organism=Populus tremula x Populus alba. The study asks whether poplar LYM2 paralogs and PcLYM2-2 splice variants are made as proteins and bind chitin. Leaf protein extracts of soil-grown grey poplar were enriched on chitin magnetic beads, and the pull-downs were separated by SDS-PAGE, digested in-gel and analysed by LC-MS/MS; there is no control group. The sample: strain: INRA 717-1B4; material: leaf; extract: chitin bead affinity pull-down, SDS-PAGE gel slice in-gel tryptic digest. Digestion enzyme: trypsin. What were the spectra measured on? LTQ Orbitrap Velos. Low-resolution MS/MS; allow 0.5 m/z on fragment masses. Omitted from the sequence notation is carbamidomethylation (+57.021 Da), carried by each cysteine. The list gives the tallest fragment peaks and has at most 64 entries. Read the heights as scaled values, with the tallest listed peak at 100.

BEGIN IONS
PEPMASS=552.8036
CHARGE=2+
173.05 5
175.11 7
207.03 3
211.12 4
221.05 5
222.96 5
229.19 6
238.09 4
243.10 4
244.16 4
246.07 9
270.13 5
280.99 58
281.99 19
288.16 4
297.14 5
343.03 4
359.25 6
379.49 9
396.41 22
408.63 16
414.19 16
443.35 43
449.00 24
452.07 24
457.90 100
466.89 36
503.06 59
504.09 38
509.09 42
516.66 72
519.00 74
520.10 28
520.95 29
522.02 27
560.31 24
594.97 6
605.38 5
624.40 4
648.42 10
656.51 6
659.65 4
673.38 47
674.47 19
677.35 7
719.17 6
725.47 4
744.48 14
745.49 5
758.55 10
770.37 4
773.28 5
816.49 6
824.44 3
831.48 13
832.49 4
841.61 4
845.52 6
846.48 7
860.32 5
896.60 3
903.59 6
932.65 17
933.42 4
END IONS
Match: ATTSAINSIAR
Conf.: 99%
Matched intensity: 27%
Backbone bonds with an ion: 7 of 10
Observed mass: 1103.593 Da
Annotation:
y5(2+): 280.99
y6: 673.38
y9(2+): 466.89
y5: 560.31
y6 isotope: 674.47
y9: 932.65
b5-H2O: 414.19
y7: 744.48
y8: 831.48
y2 or a3: 246.07
y1: 175.11
y2-NH3: 229.19
y3: 359.25
y7 isotope: 745.49
b2: 173.05
y8 isotope: 832.49